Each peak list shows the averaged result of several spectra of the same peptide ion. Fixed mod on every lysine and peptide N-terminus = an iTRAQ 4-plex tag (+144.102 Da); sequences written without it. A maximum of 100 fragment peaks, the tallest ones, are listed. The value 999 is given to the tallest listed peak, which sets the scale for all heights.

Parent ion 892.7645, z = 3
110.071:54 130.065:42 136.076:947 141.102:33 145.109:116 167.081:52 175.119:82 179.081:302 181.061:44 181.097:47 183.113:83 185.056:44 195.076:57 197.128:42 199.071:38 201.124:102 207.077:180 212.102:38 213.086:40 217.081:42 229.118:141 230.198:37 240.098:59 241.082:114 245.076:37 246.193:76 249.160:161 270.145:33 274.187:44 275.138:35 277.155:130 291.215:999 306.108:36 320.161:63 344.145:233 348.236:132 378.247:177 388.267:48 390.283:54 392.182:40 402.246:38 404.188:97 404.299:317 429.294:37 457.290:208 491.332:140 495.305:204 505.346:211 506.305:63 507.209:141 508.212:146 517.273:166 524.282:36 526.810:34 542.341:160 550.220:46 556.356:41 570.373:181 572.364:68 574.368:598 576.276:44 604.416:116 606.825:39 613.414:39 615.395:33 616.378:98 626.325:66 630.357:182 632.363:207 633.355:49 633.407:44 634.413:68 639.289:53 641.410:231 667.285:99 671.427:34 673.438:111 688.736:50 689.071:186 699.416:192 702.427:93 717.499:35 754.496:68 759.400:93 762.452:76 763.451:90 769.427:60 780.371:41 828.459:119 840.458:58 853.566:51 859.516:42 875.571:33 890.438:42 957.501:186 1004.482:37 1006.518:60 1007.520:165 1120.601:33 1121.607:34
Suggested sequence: IAQLEEELEEEQSNMELLNDR
Est. probability: 90%
Chemical formula: C108[13C]3H182N29[15N]O44S
Explained intensity: 16%
Bond coverage: 12 of 20
Order not shown by the fragments: I1-Q3, L8-S13, N19-D20
Assignments: y1 = 175.119 | y3 = 404.188 | y4 = 517.273 | y5 = 630.357 | y6 = 759.400 | y7 = 890.438 | y8 = 1004.482 | b3 = 457.290 | b4 = 570.373 | b5 = 699.416 | b6 = 828.459 | b7 = 957.501 | a1 = 230.198 | a3 = 429.294 | a5 = 671.427 | cleaved tag = 145.109

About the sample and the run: The specimen is from Plasmodium falciparum. Dissociation method: HCD.